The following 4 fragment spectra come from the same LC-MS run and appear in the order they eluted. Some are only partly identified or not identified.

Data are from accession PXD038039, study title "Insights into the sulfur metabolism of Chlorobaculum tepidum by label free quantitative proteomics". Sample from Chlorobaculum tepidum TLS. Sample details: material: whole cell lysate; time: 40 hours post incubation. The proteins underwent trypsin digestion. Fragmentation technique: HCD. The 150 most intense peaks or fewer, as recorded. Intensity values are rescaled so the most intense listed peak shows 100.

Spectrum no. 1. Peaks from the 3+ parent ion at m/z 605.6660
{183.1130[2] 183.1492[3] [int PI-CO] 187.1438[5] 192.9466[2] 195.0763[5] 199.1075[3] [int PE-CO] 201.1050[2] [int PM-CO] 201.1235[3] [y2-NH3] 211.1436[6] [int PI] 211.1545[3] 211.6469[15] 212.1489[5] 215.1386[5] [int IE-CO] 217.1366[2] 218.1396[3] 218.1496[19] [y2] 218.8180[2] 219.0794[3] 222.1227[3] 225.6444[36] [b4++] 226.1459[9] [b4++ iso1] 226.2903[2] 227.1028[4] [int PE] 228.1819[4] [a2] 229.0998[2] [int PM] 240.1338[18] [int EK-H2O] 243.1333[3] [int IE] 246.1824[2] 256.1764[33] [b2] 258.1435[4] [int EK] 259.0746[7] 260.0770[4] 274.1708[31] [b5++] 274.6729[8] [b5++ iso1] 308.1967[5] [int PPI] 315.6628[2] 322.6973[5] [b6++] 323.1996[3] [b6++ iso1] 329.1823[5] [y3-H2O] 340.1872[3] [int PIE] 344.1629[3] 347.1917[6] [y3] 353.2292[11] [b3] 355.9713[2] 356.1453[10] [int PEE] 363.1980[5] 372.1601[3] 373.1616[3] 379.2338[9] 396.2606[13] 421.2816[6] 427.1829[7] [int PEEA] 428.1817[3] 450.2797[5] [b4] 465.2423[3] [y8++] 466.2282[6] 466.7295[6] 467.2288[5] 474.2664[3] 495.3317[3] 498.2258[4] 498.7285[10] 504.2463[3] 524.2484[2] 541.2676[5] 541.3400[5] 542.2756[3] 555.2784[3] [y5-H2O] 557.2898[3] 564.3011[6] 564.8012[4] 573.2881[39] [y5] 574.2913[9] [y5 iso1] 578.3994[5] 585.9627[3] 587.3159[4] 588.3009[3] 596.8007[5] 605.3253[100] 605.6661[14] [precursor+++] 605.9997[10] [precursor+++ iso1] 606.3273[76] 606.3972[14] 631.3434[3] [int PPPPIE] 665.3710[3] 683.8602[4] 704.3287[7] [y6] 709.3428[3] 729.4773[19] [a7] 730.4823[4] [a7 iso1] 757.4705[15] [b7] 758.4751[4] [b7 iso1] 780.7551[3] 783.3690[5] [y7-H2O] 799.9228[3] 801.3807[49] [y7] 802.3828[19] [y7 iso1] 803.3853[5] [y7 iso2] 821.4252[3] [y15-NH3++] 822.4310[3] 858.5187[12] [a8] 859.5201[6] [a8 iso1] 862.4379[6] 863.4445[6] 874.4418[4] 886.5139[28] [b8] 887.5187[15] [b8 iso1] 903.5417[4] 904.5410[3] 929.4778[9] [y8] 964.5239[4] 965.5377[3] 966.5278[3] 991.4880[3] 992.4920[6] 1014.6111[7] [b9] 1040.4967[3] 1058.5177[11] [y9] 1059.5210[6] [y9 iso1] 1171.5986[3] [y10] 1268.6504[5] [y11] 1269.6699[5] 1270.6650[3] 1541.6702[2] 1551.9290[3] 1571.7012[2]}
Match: RVPPPPIEKPMPEEAK (near certain)
Modifications: none
Molecular formula: C82H135N21O23S
Explained intensity: 55%
Bond coverage: 12 of 15
Neutral mass: 1813.976 Da

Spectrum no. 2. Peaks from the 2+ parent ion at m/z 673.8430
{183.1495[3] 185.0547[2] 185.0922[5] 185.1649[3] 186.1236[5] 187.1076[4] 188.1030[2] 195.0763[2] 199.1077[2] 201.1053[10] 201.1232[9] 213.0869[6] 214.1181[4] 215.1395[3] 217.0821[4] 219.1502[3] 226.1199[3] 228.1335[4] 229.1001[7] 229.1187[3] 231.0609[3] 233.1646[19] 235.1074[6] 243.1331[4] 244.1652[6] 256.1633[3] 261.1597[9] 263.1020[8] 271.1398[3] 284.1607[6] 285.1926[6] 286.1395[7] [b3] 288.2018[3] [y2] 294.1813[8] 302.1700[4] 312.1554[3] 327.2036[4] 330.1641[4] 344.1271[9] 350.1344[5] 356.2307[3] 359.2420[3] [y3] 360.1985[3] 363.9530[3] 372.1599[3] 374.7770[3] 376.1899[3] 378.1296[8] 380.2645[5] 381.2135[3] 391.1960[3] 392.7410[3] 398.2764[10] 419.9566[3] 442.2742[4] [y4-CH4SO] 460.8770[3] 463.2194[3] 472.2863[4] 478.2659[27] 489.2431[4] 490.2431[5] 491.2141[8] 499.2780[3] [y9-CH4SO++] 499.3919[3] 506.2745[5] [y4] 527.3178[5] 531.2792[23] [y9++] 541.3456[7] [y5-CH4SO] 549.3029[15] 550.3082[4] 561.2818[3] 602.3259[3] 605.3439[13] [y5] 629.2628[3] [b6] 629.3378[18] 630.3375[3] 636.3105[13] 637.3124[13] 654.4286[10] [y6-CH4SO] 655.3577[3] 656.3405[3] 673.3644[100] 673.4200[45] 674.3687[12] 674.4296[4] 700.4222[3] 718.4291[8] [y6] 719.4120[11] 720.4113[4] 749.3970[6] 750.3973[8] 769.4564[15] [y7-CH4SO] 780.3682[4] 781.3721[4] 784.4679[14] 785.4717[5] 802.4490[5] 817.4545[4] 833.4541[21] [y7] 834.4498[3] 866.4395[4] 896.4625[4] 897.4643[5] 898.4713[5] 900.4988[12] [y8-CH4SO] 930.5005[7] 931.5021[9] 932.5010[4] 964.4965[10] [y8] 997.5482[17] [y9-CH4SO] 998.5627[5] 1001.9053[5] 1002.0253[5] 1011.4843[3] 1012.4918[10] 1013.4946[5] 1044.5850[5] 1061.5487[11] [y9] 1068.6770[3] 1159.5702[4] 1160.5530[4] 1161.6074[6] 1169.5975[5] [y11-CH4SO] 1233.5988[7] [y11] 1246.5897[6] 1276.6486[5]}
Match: LGDPMDIVM[Oxidation]AIR (near certain)
Modifications: oxidation on M9
Molecular formula: C57H99N15O18S2
Explained intensity: 20%
Bond coverage: 9 of 11
Neutral mass: 1345.671 Da
Apparently also in the isolation window: STLLNTLLGQER (2+, m/z 672.88): 302.1700 is b3 | 489.2431 is y4 | 602.3259 is y5 | 930.5005 is y8

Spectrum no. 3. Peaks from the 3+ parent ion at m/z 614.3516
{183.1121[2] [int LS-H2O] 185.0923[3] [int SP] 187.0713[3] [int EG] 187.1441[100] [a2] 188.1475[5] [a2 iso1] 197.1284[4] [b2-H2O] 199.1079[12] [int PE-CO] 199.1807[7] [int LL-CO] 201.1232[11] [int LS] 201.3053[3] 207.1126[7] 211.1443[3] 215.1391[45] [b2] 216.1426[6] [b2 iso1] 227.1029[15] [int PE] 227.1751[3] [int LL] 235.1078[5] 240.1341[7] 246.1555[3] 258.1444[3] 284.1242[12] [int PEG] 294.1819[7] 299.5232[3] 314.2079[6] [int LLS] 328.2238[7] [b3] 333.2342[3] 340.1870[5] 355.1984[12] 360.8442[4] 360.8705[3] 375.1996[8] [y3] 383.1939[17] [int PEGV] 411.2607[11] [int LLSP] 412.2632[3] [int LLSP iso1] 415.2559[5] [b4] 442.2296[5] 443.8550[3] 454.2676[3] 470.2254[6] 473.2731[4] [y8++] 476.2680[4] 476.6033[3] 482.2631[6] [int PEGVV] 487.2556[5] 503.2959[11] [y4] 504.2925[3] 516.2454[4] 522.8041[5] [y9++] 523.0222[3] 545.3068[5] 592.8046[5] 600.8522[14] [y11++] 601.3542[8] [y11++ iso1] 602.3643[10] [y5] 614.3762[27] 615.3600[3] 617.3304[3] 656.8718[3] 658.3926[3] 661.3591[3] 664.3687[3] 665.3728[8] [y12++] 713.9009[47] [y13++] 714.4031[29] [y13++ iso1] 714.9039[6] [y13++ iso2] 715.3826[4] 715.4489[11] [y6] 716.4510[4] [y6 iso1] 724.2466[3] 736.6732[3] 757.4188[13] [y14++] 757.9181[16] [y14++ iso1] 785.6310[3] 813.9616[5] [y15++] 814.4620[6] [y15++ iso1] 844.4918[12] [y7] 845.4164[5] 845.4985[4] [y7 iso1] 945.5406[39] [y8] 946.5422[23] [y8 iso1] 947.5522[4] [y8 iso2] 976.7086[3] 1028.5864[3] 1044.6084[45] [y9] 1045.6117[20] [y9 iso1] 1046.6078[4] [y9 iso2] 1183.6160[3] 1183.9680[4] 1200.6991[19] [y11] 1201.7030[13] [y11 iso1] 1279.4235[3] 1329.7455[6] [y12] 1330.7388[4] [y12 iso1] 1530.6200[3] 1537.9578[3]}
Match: TLLSPEGVVTELVKAER (near certain)
Modifications: none
Molecular formula: C81H141N21O27
Explained intensity: 77%
Bond coverage: 12 of 16
Neutral mass: 1840.033 Da

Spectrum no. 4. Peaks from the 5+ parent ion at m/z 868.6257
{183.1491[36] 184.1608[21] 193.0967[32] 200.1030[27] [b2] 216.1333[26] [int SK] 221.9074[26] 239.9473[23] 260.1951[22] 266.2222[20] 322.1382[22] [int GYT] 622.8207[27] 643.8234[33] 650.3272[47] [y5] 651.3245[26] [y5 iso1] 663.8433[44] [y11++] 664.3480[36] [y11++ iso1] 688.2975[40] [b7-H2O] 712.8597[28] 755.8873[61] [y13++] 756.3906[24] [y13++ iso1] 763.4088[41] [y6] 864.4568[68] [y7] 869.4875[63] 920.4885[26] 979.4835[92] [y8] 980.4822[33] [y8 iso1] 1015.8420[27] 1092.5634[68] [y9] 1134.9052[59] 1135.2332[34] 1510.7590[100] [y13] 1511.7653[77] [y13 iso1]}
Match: QAGYTGQMTPLEEGVRDYVQNYLSKPSPHLDTLAFERQ (toss-up)
Neutral mass: 4338.092 Da